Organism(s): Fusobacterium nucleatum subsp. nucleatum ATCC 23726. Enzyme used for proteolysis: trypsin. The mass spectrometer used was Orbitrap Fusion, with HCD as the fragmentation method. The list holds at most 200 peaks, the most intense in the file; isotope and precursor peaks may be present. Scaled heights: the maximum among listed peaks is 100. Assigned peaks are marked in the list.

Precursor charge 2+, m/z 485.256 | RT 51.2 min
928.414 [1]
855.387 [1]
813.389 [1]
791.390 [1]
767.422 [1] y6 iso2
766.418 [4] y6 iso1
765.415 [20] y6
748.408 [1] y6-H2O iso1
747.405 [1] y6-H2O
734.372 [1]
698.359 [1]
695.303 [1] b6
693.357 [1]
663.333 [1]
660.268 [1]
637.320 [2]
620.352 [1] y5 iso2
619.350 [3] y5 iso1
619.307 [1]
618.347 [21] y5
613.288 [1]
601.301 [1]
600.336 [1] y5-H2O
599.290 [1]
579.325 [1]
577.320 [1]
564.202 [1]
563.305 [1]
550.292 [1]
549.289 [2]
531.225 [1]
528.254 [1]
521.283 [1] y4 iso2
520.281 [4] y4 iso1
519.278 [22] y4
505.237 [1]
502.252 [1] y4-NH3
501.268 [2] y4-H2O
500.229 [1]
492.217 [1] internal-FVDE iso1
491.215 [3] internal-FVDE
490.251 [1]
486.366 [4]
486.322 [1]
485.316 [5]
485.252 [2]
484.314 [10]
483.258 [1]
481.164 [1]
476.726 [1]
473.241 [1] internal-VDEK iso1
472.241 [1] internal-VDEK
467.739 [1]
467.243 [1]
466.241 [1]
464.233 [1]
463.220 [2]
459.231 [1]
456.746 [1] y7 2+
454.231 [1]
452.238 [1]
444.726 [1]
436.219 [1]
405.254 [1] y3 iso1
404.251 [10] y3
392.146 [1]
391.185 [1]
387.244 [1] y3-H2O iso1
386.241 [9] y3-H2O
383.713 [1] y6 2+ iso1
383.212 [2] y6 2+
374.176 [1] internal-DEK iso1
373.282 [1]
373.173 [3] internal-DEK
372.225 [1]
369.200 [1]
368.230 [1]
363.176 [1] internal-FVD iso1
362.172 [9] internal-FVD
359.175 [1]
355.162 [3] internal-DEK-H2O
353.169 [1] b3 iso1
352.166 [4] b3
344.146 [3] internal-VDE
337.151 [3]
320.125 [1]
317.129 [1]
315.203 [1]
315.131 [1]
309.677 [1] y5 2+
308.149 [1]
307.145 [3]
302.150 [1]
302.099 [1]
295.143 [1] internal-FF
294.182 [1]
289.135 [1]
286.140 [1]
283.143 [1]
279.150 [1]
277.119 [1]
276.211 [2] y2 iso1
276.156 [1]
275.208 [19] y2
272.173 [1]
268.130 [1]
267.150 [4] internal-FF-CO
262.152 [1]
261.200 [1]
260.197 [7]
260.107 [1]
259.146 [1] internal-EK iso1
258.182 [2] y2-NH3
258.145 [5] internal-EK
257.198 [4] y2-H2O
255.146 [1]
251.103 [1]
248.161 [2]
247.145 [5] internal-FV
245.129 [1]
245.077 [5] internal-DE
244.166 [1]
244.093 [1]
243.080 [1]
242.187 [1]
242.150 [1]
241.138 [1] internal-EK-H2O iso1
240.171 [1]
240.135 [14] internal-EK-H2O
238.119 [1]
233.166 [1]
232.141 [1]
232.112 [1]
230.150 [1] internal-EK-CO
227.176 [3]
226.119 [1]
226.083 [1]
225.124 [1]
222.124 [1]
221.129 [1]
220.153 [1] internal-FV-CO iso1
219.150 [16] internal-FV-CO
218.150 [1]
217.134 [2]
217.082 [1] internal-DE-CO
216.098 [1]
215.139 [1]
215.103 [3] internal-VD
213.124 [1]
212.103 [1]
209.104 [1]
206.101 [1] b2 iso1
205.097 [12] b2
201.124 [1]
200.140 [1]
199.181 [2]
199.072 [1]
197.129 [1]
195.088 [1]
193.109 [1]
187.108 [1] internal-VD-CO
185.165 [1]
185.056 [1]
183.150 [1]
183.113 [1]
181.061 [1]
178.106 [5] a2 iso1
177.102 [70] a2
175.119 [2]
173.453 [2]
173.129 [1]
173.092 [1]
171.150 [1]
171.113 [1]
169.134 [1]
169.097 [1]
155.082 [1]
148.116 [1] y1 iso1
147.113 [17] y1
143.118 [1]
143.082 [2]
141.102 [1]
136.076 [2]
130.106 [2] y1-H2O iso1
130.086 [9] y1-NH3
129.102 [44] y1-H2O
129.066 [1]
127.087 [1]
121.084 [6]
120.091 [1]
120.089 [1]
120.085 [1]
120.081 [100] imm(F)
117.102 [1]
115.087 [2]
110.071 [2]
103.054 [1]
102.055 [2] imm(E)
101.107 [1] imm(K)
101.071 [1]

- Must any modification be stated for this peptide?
  Modifications to report: none.

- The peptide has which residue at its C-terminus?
  Lysine, symbol K.

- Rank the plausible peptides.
  GFFVDEKK, probability 99%

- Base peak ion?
  m/z 120.081 corresponds to imm(F), i.e. the immonium ion of phenylalanine.

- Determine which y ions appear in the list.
  y1, y2, y3, y4, y5, y6 and y7.

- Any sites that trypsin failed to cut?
  Number missed: 1, directly after K7.